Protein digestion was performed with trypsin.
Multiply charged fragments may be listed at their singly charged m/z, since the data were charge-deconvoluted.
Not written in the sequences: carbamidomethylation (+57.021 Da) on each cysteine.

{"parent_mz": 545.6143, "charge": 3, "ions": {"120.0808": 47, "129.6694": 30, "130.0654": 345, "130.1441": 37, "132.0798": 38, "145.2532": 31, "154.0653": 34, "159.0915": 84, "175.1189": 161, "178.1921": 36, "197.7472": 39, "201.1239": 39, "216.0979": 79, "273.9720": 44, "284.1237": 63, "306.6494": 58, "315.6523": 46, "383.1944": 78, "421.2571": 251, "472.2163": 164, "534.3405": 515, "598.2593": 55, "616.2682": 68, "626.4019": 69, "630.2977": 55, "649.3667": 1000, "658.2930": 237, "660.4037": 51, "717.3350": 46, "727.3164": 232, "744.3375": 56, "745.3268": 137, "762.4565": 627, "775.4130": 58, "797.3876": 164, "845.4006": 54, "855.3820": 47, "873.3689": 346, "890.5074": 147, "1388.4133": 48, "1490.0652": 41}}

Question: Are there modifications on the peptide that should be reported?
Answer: No modifications to list.

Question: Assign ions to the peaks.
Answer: y1 at 175.1189 | y3 at 421.2571 | y4 at 534.3405 | y5 at 649.3667 | y6 at 762.4565 | y7 at 890.5074 | b4 at 472.2163 | b5 at 658.2930 | b6 at 745.3268 | b6-H2O at 727.3164 | b7-H2O at 855.3820 | a5 at 630.2977 | a6 at 717.3350 | int SQ at 216.0979 | Imm-F at 120.0808 | Imm-W at 159.0915

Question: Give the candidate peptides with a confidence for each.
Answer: ERGEWSQLDLFVR
Confidence: confident, 99%